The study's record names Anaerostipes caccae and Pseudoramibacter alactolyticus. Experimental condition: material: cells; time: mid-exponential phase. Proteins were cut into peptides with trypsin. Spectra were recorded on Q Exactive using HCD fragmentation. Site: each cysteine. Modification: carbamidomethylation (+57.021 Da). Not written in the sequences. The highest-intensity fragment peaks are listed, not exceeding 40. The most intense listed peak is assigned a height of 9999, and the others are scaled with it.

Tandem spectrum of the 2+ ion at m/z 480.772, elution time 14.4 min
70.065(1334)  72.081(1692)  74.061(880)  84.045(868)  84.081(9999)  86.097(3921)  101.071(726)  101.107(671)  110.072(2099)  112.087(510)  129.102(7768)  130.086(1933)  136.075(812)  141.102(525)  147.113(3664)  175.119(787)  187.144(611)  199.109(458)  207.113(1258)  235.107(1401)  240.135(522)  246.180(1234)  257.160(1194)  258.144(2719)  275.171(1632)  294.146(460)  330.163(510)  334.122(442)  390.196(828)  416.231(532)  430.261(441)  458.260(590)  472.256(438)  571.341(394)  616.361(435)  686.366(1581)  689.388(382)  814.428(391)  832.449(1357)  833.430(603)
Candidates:
* KSEIIDQK, 0.99
Chemical formula: C41H73N11O15
Calculated mass: 959.5288 Da
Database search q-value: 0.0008
Order taken from the database: S2-E3
Identified fragments: 84.045 is immonium E-H2O, 84.081 is immonium K-NH3, 86.097 is immonium L/I, 101.071 is immonium Q, 101.107 is a1, 129.102 is y1-H2O, 130.086 is y1-NH3, 147.113 is y1, 199.109 is b2-NH3, 257.160 is y2-H2O, 258.144 is y2-NH3, 275.171 is y2, 330.163 is int. SEI, 390.196 is y3, 458.260 is b4, 472.256 is parent-NH3^2+, 571.341 is b5, 616.361 is y5, 686.366 is b6, 814.428 is b7, 832.449 is y7